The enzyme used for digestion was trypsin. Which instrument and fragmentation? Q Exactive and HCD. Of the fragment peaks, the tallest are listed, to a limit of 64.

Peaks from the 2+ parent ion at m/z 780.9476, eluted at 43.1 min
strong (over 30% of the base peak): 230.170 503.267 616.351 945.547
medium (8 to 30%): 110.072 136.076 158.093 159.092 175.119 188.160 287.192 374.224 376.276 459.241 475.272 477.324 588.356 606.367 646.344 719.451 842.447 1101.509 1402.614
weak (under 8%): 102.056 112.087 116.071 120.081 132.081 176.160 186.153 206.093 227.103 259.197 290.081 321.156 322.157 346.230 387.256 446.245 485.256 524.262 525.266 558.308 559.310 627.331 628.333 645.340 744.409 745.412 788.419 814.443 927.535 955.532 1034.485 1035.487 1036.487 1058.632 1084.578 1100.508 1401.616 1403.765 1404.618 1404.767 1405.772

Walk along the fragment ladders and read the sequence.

For precursor m/z 780.9476 and charge 2+: neutral mass 1559.881 Da.

Beginning at water plus a proton (19.018), read the y ions from the C-terminus:
y1 376.276: +357.258 = K(+229.16)
y2 477.324: +101.048 = T
y3 606.367: +129.043 = E
y4 719.451: +113.084 = L/I
y6 945.547: +226.096 = a gap (could be E + P, in either order)
y7 1058.632: +113.085 = L/I
Last y ion to MH+: 502.26 = a gap (could be S + W, after taking off the terminal +229.16, in either order)

b series, read from the N-terminus, starting from a proton (1.007):
b1 287.192: +286.185 = G with the terminal +229.16
b2 374.224: +87.032 = S
b3 503.267: +129.043 = E
b4 616.351: +113.084 = L/I
b6 842.447: +226.096 = a gap (could be E + P, in either order)
b7 955.532: +113.085 = L/I
b8 1084.578: +129.046 = E
From the last b ion up to MH+ less water: 458.30 = a gap (could be K(+229.16) + T, in either order)

Partial sequence: [TMT6plex]-GSEL{226.096}LETK[TMT6plex]. Leu and Ile weigh the same, so both are written L.

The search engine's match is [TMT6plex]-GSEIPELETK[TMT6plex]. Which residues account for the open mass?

226.096: PE, 226.095 by calculation
Its calculated mass is 1559.881 Da, and the precursor gives 1559.881.

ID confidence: confident, 99%
Peak annotations:
102.056	Imm-E
227.103	PE internal
230.170	cleaved tag
259.197	a1+
287.192	b1+
346.230	a2+
374.224	b2+
376.276	y1+
475.272	a3+
477.324	y2+
485.256	b3-H2O+
503.267	b3+
588.356	y3-H2O+
606.367	y3+
616.351	b4+
719.451	y4+
842.447	b6+
927.535	y6-H2O+
945.547	y6+
955.532	b7+
1058.632	y7+
1084.578	b8+